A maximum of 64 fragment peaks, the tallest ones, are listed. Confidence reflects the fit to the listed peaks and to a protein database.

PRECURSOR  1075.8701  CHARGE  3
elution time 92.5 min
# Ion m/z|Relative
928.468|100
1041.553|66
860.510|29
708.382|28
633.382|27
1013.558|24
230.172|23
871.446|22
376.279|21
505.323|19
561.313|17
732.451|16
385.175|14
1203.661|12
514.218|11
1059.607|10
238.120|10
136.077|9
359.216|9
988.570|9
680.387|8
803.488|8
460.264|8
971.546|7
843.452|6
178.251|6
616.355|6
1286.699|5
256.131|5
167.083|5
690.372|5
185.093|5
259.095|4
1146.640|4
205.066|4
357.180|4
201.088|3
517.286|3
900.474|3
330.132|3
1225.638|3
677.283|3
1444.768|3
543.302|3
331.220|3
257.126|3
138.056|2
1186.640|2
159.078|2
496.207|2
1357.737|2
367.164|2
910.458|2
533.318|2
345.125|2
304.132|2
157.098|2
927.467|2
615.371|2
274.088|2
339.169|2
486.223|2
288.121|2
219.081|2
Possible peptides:
1. (tmt)-ETTFYGIPSAEEYSAM(ox)GSAQGAVQEK(tmt) 99%
Modified residues: a TMT 6/10/11-plex tag on the N-terminus, oxidation on M16 and a TMT 6/10/11-plex tag on K26
Formula: C135[13C]8H219N31[15N]2O49S
Theoretical neutral mass: 3224.5589 Da
Bonds covered: 18 of 25
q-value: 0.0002
Source protein: Uncharacterized protein (Dhaf_0992, B8FYG5)
Position in protein: 365-390
Measured neutral mass: 3224.588 Da
Marked peaks:
136.077: Imm-Y
157.098: int PS-CO
159.078: int SA
167.083: int PS-H2O
185.093: int PS
201.088: int AE
205.066: int M(ox)G
219.081: int AM(ox)
230.172: tag ion
238.120: int PSA-H2O
256.131: int PSA
257.126: int AQG
259.095: int EE
288.121: int SAE
330.132: int AEE
331.220: a1
339.169: int VQE-H2O
357.180: int VQE
359.216: b1
376.279: y1
385.175: int PSAE
460.264: b2
505.323: y2
514.218: int PSAEE
533.318: a3
543.302: b3-H2O
561.313: b3
615.371: y3-H2O
616.355: y3-NH3
633.382: y3
677.283: int PSAEEY
680.387: a4
690.372: b4-H2O
708.382: b4
732.451: y4
803.488: y5
843.452: a5
860.510: y6
871.446: b5
900.474: a6
910.458: b6-H2O
928.468: b6
971.546: y7-NH3
988.570: y7
1013.558: a7
1041.553: b7
1059.607: y8
1146.640: y9
1186.640: y10-NH3
1203.661: y10
1225.638: b9
1286.699: y11-CH4SO
1357.737: y12-CH4SO
1444.768: y13-CH4SO

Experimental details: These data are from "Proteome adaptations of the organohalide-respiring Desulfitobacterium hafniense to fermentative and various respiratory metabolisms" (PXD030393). organism=Desulfitobacterium hafniense DCB-2. Sample details: strain: DCB-2; material: cells; extract: OFF-Gel peptide fraction; fraction: 01. Protease used: trypsin. Instrument and fragmentation method: Orbitrap Fusion Lumos, HCD.